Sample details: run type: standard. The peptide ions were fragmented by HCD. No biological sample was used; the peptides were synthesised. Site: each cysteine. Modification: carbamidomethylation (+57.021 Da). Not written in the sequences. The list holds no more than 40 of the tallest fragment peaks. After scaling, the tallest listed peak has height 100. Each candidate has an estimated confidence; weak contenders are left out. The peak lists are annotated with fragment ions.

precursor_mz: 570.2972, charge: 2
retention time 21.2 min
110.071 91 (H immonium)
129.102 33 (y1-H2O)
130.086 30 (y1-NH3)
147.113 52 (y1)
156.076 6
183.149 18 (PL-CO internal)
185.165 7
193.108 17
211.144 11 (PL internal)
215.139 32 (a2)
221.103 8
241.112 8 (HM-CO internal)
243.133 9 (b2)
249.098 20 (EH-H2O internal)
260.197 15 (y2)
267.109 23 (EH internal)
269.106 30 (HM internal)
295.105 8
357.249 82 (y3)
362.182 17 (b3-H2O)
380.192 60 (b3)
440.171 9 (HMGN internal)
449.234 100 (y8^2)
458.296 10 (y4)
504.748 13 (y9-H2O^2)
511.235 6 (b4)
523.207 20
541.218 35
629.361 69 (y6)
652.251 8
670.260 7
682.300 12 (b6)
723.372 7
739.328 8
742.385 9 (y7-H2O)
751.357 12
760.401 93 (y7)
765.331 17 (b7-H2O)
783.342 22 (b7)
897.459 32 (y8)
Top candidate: LEHMGNTPLK, 0.99
Modified residues: none | Molecular formula: C49H82N14O15S | Error: -0.6 ppm | Precursor neutral mass: 1138.580 Da | Order not fixed by the main ion series: L1-E2, G5-N6